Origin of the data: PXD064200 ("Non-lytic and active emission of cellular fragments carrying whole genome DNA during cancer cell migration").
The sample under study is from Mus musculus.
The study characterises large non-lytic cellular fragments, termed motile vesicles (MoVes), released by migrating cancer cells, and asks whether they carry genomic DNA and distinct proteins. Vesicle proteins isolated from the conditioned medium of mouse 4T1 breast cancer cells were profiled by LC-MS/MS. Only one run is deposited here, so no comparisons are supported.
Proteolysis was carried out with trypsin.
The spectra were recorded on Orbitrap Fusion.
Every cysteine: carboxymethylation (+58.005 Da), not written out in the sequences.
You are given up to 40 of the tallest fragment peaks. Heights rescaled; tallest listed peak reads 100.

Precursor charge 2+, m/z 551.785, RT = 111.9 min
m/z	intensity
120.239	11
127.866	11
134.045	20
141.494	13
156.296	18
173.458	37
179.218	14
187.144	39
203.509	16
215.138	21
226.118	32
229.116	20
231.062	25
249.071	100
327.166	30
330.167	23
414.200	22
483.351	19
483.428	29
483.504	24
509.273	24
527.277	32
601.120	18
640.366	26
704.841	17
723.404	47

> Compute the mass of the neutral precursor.
1101.555 Da; that is (m/z − 1.00728) times 2.

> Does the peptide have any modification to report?
The answer is no.

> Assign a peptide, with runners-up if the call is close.
PQTSLLTLDD (prob. 99%)

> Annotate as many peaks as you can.
249.071 (y2); 723.404 (b7-H2O); 187.144 (int. LT-CO); 226.118 (b2); 527.277 (b5); 327.166 (b3); 640.366 (b6); 231.062 (y2-H2O); 509.273 (b5-H2O); 330.167 (int. TLD); 414.200 (b4); 215.138 (int. LT); 134.045 (y1)

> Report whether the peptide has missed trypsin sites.
No missed sites.